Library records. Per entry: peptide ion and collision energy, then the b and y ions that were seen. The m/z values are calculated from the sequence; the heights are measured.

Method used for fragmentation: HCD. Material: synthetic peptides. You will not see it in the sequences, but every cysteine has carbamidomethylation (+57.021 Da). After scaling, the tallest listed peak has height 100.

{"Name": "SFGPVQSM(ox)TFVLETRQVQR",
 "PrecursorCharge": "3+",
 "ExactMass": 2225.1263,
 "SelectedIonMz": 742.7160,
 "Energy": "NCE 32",
 "peak_mz": [175.119, 235.108, 292.129, 394.230, 458.752, 515.294, 564.828, 616.309, 638.362, 688.886, 762.404, 805.920, 869.949, 919.483, 968.009, 996.520],
 "intensity": [16.7, 17.3, 11.5, 7.6, 2.8, 3.2, 7.9, 2.4, 14.6, 21.4, 14.9, 68.5, 100.0, 25.1, 14.9, 43.2],
 "annotation": ["y1", "b2", "b3", "y6²⁺", "y7²⁺", "y8²⁺", "y9²⁺", "b6", "y10²⁺", "y11²⁺", "y12²⁺", "y13²⁺", "y14²⁺", "y15²⁺", "y16²⁺", "y17²⁺"]}

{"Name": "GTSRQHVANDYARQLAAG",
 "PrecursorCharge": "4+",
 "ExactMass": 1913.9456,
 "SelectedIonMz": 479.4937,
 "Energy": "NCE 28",
 "peak_mz": [147.076, 159.076, 334.167, 383.701, 419.220, 476.241, 486.240, 528.926, 533.755, 557.289, 566.620, 590.299, 613.978, 667.327, 792.885, 849.427, 884.945],
 "intensity": [39.2, 4.9, 17.0, 32.5, 24.8, 7.9, 13.9, 100.0, 37.1, 42.0, 91.2, 67.9, 8.9, 24.9, 41.0, 19.7, 16.1],
 "annotation": ["y2", "b2", "b6²⁺", "b7²⁺", "b8²⁺", "b9²⁺", "b13³⁺", "b14³⁺", "b10²⁺", "y15³⁺", "b15³⁺", "b16³⁺", "b17³⁺", "b6", "b14²⁺", "b15²⁺", "b16²⁺"]}

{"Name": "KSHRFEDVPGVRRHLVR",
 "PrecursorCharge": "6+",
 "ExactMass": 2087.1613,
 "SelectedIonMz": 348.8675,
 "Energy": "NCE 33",
 "peak_mz": [175.119, 255.151, 262.669, 274.187, 300.816, 312.539, 328.685, 331.546, 340.719, 363.897, 385.196, 387.271, 393.206, 396.919, 418.770, 450.720, 496.815, 509.294, 524.330, 527.299, 545.341],
 "intensity": [27.0, 1.1, 6.0, 5.4, 1.1, 1.5, 1.1, 17.5, 1.6, 100.0, 3.5, 6.6, 2.5, 4.2, 1.7, 8.1, 2.2, 1.0, 10.2, 0.8, 1.7],
 "annotation": ["y1", "b4²⁺", "y4²⁺", "y2", "b7³⁺", "y7³⁺", "b5²⁺", "y8³⁺", "y5²⁺", "y9³⁺", "b10³⁺", "y3", "b6²⁺", "y10³⁺", "y6²⁺", "b7²⁺", "y8²⁺", "b4", "y4", "y13³⁺", "y9²⁺"]}

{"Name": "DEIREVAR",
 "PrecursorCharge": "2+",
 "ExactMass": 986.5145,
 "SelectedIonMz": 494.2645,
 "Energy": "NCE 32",
 "peak_mz": [175.119, 245.077, 246.156, 315.688, 322.156, 345.224, 358.161, 371.690, 372.230, 436.751, 474.267, 514.262, 630.368, 643.305, 742.373, 813.410],
 "intensity": [24.7, 14.2, 4.3, 2.3, 0.5, 8.7, 1.0, 0.3, 100.0, 78.9, 13.9, 3.2, 0.4, 6.1, 7.6, 13.4],
 "annotation": ["y1", "b2", "y2", "y5²⁺", "b5²⁺", "y3", "b3", "b6²⁺", "y6²⁺", "y7²⁺", "y4", "b4", "y5", "b5", "b6", "b7"]}

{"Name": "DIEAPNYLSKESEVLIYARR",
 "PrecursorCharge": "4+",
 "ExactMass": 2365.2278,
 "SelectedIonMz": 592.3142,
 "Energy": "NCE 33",
 "peak_mz": [175.119, 229.118, 339.706, 358.161, 396.248, 402.257, 429.198, 445.782, 484.272, 521.967, 553.819, 565.320, 576.321, 614.335, 618.341, 646.686, 670.365, 678.405, 682.388, 713.380, 725.904, 782.446, 791.489, 863.978, 920.999, 969.526],
 "intensity": [6.8, 19.1, 1.2, 8.0, 0.6, 0.9, 1.3, 3.1, 1.2, 1.1, 4.9, 3.0, 4.7, 9.2, 7.9, 100.0, 20.5, 1.8, 7.4, 8.6, 41.3, 30.8, 1.3, 25.3, 21.0, 15.6],
 "annotation": ["y1", "b2", "y5²⁺", "b3", "y6²⁺", "y3", "b4", "y7²⁺", "y12³⁺", "y13³⁺", "y9²⁺", "y4", "y14³⁺", "y15³⁺", "y10²⁺", "y16³⁺", "y17³⁺", "y5", "y11²⁺", "y18³⁺", "y12²⁺", "y13²⁺", "y6", "y14²⁺", "y15²⁺", "y16²⁺"]}

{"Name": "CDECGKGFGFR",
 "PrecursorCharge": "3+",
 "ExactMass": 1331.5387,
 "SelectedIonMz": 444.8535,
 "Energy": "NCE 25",
 "peak_mz": [175.119, 190.108, 263.642, 276.065, 292.153, 322.187, 356.200, 375.631, 379.209, 384.711, 404.142, 405.107, 464.727, 477.676, 526.277, 529.248, 565.138, 583.299, 586.761, 622.160, 711.394, 750.255, 768.415, 807.276, 928.446],
 "intensity": [6.7, 1.7, 3.6, 16.3, 1.3, 5.3, 6.9, 2.6, 43.1, 32.5, 2.0, 12.7, 55.5, 0.6, 13.8, 64.0, 3.3, 68.8, 100.0, 3.0, 2.8, 0.6, 8.3, 1.5, 1.8],
 "annotation": ["y1", "y3²⁺", "y4²⁺", "b2", "y5²⁺", "y2", "y6²⁺", "b6²⁺", "y3", "y7²⁺", "b7²⁺", "b3", "y8²⁺", "b8²⁺", "y4", "y9²⁺", "b4", "y5", "y10²⁺", "b5", "y6", "b6", "y7", "b7", "y8"]}

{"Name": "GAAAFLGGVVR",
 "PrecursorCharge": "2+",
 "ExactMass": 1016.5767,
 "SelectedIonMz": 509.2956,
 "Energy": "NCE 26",
 "peak_mz": [129.066, 175.119, 200.103, 244.153, 271.140, 274.187, 300.695, 373.256, 374.229, 409.748, 418.208, 430.277, 445.266, 480.785, 487.299, 531.293, 588.314, 600.383, 645.336, 744.404, 747.451, 818.488, 843.472, 889.525],
 "intensity": [8.6, 3.8, 37.7, 0.8, 30.9, 3.8, 1.1, 2.0, 7.6, 2.7, 21.3, 14.2, 3.7, 0.6, 100.0, 15.0, 2.3, 64.9, 0.6, 0.7, 65.0, 21.3, 0.7, 6.6],
 "annotation": ["b2", "y1", "b3", "y5²⁺", "b4", "y2", "y6²⁺", "y3", "y7²⁺", "y8²⁺", "b5", "y4", "y9²⁺", "y10²⁺", "y5", "b6", "b7", "y6", "b8", "b9", "y7", "y8", "b10", "y9"]}

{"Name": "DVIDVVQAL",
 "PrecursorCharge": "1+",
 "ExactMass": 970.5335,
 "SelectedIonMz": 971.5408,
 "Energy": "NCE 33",
 "peak_mz": [132.102, 203.139, 215.103, 328.187, 331.198, 430.266, 443.214, 542.282, 641.350, 769.409, 840.446],
 "intensity": [5.2, 0.9, 62.0, 36.9, 5.2, 1.4, 100.0, 39.9, 5.4, 0.6, 2.5],
 "annotation": ["y1", "y2", "b2", "b3", "y3", "y4", "b4", "b5", "b6", "b7", "b8"]}

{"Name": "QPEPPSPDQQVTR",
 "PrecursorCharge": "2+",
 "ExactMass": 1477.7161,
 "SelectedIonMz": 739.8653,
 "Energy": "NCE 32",
 "peak_mz": [175.119, 226.119, 276.167, 355.161, 375.235, 422.220, 452.214, 465.736, 503.294, 514.262, 627.310, 631.352, 843.432, 930.464, 1027.517, 1253.612],
 "intensity": [2.7, 82.7, 2.8, 1.3, 1.5, 10.6, 9.4, 2.6, 2.0, 46.6, 28.8, 11.9, 16.6, 4.3, 64.9, 100.0],
 "annotation": ["y1", "b2", "y2", "b3", "y3", "y7²⁺", "b4", "y8²⁺", "y4", "y9²⁺", "y11²⁺", "y5", "y7", "y8", "y9", "y11"]}

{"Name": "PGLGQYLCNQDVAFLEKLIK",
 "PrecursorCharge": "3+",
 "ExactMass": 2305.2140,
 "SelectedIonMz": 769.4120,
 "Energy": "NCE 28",
 "peak_mz": [147.113, 155.081, 260.197, 268.166, 325.187, 373.281, 445.789, 453.246, 481.308, 501.376, 530.842, 616.309, 630.419, 729.393, 743.503, 789.421, 845.963, 889.424, 890.571, 927.495, 961.608, 1020.035, 1024.020, 1060.677, 1076.577, 1080.562, 1105.088, 1175.703, 1246.552],
 "intensity": [60.1, 22.9, 28.4, 11.5, 11.6, 23.7, 27.4, 48.6, 19.2, 8.1, 26.1, 45.8, 37.3, 87.6, 42.8, 13.6, 33.1, 28.2, 73.0, 34.6, 100.0, 33.7, 56.4, 24.0, 10.1, 23.0, 11.5, 28.1, 41.3],
 "annotation": ["y1", "b2", "y2", "b3", "b4", "y3", "y7²⁺", "b5", "y8²⁺", "y4", "y9²⁺", "b6", "y5", "b7", "y6", "y13²⁺", "y14²⁺", "b8", "y7", "y15²⁺", "y8", "y17²⁺", "b18²⁺", "y9", "y18²⁺", "b19²⁺", "y19²⁺", "y10", "b11"]}